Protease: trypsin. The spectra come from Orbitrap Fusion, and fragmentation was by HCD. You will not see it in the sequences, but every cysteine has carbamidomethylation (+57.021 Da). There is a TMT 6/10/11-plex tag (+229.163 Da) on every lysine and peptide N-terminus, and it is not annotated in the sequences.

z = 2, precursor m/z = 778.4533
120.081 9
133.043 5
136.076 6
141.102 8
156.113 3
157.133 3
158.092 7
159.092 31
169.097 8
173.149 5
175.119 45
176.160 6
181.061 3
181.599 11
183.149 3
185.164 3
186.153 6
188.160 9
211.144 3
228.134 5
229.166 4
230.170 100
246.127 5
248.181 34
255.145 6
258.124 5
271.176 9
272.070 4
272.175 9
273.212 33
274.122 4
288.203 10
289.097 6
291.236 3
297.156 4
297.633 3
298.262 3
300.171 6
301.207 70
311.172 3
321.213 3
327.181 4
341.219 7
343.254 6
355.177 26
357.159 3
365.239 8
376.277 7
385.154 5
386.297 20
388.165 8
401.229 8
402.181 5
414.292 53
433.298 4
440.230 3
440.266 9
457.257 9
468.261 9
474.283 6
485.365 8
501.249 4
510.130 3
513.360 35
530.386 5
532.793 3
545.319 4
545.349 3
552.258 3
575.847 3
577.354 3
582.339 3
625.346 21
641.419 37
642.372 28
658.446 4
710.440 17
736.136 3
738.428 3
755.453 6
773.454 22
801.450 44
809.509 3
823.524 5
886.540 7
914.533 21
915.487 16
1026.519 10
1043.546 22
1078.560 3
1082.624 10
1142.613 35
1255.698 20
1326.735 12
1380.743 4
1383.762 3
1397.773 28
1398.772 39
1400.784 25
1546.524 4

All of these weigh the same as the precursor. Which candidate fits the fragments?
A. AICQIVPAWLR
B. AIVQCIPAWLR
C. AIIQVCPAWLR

Option B, AIVQCIPAWLR. Totals of matched b and y ions: 11 for A, 17 for B and 11 for C.

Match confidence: 99%
Peak identities: 133.043 [imm. C(cam)], 141.102 [internal PA-CO], 158.092 [y1-NH3], 159.092 [imm. W], 169.097 [internal PA], 175.119 [y1], 183.149 [internal IP-CO], 211.144 [internal IP], 228.134 [internal VQ], 230.170 [intact tag], 246.127 [internal CI-CO], 258.124 [internal AW], 271.176 [y2-NH3], 272.175 [internal WL-CO], 273.212 [a1], 274.122 [internal CI], 288.203 [y2], 289.097 [internal QC], 300.171 [internal WL], 301.207 [b1], 341.219 [internal IVQ], 355.177 [internal PAW], 386.297 [a2], 388.165 [internal VQC], 402.181 [internal QCI], 414.292 [b2], 457.257 [y3-NH3], 468.261 [internal IPAW], 474.283 [y3], 485.365 [a3], 501.249 [internal IVQC], 513.360 [b3], 545.319 [y4], 625.346 [y5-NH3], 641.419 [b4], 642.372 [y5], 738.428 [y6-NH3], 755.453 [y6], 773.454 [a5], 801.450 [b5], 886.540 [a6], 914.533 [b6], 915.487 [y7], 1026.519 [y8-NH3], 1043.546 [y8], 1082.624 [b8], 1142.613 [y9], 1255.698 [y10]